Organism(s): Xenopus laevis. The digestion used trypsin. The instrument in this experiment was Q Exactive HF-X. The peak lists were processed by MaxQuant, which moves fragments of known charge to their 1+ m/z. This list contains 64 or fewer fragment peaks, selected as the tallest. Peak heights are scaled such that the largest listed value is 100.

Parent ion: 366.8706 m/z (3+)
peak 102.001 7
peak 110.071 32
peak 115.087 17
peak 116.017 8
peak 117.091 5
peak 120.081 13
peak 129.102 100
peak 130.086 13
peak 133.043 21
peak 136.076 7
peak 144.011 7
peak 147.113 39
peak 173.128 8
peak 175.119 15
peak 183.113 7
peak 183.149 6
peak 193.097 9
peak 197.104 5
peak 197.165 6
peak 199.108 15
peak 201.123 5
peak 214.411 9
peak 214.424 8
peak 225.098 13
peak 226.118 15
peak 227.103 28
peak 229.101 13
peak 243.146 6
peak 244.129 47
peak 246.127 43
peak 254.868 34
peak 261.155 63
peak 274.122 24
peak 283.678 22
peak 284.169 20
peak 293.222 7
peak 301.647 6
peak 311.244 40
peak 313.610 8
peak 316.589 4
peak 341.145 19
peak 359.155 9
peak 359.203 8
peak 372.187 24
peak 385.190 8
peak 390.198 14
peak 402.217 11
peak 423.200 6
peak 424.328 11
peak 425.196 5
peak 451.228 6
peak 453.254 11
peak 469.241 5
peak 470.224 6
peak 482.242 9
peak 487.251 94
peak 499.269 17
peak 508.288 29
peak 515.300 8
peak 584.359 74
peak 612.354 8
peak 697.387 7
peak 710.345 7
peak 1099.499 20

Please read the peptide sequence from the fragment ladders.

Precursor (3+) at m/z 366.8706: neutral mass 1097.590 Da.

The y-ion series, read from the C-terminus, with a start of 19.018 (water plus a proton):
y1 147.113: +128.095 = K
y2 261.155: +114.042 = N
y3 390.198: +129.043 = E
y4 487.251: +97.053 = P
y6 697.387: +210.136 = a gap (could be L/I + P, in either order)
The whole peptide (MH+) lies 401.21 above the last y ion, matching an unassigned stretch

b series, read from the N-terminus, starting from a proton (1.007):
b2 274.122: +273.115 = a gap (could be C(+57.02) + L/I, or S + W, in either order)
b3 402.217: +128.095 = K
b4 499.269: +97.052 = P
b5 612.354: +113.085 = L/I

Together the steps give <273.115>KPLPENK, with each open stretch written as its mass. Leu and Ile weigh the same, so both are written L.

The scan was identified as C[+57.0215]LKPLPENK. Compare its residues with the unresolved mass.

The gap of 273.115 is C[+57.0215]L, calculated 273.115.
The whole peptide comes to 1097.590 Da, against 1097.590 measured.

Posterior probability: 99%
Peaks accounted for:
129.102  y1-H2O
130.086  y1-NH3
133.043  a1
147.113  y1
193.097  b3-NH3++
243.146  y2-H2O
244.129  y4++
246.127  a2
261.155  y2
274.122  b2
341.145  internal PEN
372.187  y3-H2O
385.190  b3-NH3
390.198  y3
402.217  b3
469.241  y4-H2O
470.224  y4-NH3
482.242  b4-NH3
487.251  y4
499.269  b4
584.359  a5
612.354  b5
697.387  y6